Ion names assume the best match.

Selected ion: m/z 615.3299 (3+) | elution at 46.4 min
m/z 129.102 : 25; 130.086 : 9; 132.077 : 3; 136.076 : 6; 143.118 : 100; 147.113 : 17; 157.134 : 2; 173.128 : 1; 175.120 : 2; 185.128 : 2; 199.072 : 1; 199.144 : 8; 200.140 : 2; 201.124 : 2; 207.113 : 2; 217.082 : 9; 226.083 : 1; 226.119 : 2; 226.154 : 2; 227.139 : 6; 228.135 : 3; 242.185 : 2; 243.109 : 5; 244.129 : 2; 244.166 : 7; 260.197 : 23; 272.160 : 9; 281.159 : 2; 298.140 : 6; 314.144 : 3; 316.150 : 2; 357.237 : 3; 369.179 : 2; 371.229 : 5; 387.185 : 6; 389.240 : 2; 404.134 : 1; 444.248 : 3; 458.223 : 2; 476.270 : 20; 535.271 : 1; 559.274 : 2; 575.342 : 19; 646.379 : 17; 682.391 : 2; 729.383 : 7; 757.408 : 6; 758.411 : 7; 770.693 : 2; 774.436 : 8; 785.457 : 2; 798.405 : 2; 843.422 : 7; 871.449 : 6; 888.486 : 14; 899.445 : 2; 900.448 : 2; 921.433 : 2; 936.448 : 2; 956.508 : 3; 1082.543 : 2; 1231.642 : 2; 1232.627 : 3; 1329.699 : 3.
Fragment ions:
ion	m/z
y1-H2O	129.102
y1-NH3	130.086
a1	143.118
y1	147.113
internal TD-H2O	199.072
internal NL-CO	200.140
internal TD	217.082
internal NL	228.135
y2-H2O	242.185
internal NQ	243.109
internal DK	244.129
a2	244.166
y2	260.197
b2	272.160
internal VSE-H2O	298.140
internal NQA	314.144
internal VSE	316.150
b3-H2O	369.179
y3-H2O	371.229
b3	387.185
y3	389.240
internal TDKV	444.248
internal DKVD	458.223
y4	476.270
y5	575.342
y6	646.379
b6	729.383
y7-NH3	757.408
y7	774.436
b7	843.422
y8-NH3	871.449
y8	888.486
b8	956.508
y12	1329.699
Candidate: (cam)-ITDKVDNLNQAVSEIK
How sure: favoured
Observed mass: 1842.968 Da

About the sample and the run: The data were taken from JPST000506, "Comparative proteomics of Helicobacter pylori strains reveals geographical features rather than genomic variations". The sample: organism: Helicobacter pylori. The protease here was trypsin.